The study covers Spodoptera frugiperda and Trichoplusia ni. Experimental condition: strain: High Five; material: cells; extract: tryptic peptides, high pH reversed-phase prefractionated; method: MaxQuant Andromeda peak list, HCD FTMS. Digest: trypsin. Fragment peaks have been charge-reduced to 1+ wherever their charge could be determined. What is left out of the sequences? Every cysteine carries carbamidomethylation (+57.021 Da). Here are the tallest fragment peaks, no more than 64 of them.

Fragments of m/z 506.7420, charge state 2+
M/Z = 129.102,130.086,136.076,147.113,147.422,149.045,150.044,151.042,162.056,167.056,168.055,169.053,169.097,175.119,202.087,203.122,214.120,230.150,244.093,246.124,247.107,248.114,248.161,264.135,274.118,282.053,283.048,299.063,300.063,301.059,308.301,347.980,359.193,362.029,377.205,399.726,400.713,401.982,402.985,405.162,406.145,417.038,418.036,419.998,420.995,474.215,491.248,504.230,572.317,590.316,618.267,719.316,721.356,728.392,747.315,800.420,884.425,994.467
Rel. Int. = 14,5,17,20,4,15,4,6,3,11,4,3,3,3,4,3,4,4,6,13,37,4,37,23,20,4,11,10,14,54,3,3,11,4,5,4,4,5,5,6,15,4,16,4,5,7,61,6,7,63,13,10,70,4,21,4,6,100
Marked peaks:
y_1 +K: 147.113
y_2 +T: 248.161
y_3 +E: 377.205
y_4 +N: 491.248
y_4^2+: 246.124
y_5 +V: 590.316
y_6 +M: 721.356
y_7 +Y: 884.425
y_1-H2O: 129.102
y_1-NH3: 130.086
y_2-H2O: 230.150
y_3-H2O: 359.193
b_2-H2O: 274.118
b_3-H2O: 405.162
b_3-NH3: 406.145
b_4-H2O: 504.230
b_5-H2O: 618.267
b_6-H2O: 747.315
a_2: 264.135
int. VN: 214.120
int. NE: 244.093
Y immonium: 136.076
Sequences that fit:
* QYMVNETK 99%
Mass error: -0.1 ppm; Cleavages seen: 7 of 7; Species: Trichoplusia ni; Order not fixed by the main ion series: none